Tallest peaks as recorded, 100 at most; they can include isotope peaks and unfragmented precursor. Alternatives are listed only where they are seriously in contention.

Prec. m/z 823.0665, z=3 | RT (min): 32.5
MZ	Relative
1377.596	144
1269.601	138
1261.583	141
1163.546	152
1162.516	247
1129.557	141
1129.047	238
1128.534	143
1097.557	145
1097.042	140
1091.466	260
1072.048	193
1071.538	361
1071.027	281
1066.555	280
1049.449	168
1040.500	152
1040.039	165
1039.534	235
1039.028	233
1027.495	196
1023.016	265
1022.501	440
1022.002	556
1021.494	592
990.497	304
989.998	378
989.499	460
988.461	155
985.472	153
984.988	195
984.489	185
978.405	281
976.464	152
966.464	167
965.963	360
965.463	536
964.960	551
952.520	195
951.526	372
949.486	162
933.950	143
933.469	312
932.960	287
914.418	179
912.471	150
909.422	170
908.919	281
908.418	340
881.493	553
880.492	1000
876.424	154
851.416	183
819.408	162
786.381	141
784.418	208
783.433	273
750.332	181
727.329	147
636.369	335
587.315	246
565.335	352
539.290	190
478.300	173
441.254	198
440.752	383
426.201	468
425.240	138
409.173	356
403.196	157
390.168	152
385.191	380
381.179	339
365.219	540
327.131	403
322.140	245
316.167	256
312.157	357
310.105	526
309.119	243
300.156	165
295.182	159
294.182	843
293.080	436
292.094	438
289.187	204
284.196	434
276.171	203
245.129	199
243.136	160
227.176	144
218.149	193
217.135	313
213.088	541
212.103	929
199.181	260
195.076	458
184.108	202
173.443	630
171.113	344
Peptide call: NPDVLIDREM[Oxidation]SDDAPFASLAFK
How sure: 99%
Could also be: nothing close
Elemental formula: C108H167N27O37S
Monoisotopic mass: 2466.1737 Da
Bonds covered: 14 of 21
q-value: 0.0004
Protein match: Elongation factor G (fusA, D5RDY1)
Organism: Fusobacterium nucleatum
What each peak is:
a2+: 184.11
b2-NH3+: 195.08
int LI-CO: 199.18
b2+: 212.10
int PD: 213.09
int PF-CO: 217.14
int LI: 227.18
int PF: 245.13
y2-H2O+: 276.17
y2+: 294.18
b3-H2O+: 309.12
b3-NH3+: 310.11
int PDV: 312.16
int APF: 316.17
b3+: 327.13
y3+: 365.22
int PFAS: 403.20
b4-NH3+: 409.17
int PDVL: 425.24
b4+: 426.20
y8++: 440.75
y8++ iso1: 441.25
y4+: 478.30
b5+: 539.29
y5+: 565.34
int PFASLA: 587.32
y6+: 636.37
b13-NH3++: 750.33
y7+: 783.43
y8+: 880.49
y8+ iso1: 881.49
y16++: 908.42
y16++ iso1: 908.92
y16++ iso2: 909.42
y17-CH4SO++: 932.96
y17-CH4SO++ iso1: 933.47
y9+: 951.53
y17++: 964.96
y17++ iso1: 965.46
y17++ iso2: 965.96
y17++ iso3: 966.46
y18-CH4SO++: 989.50
y18-CH4SO++ iso1: 990.00
y18-CH4SO++ iso2: 990.50
y18++: 1021.49
y18++ iso1: 1022.00
y18++ iso2: 1022.50
y19-CH4SO++: 1039.03
y19-CH4SO++ iso1: 1039.53
y19-CH4SO++ iso2: 1040.04
y10+: 1066.56
y19++: 1071.03
y19++ iso1: 1071.54
y19++ iso2: 1072.05
y20++: 1128.53
b11-NH3+: 1269.60

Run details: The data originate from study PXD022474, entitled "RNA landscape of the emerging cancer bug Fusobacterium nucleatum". The sample material stems from Fusobacterium nucleatum subsp. nucleatum ATCC 23726. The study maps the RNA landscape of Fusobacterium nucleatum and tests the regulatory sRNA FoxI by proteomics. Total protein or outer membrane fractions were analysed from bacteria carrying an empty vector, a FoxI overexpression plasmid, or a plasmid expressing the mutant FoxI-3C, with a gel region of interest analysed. Protein cleavage by trypsin. Peptides were fragmented with HCD and the spectra were recorded on Orbitrap Fusion.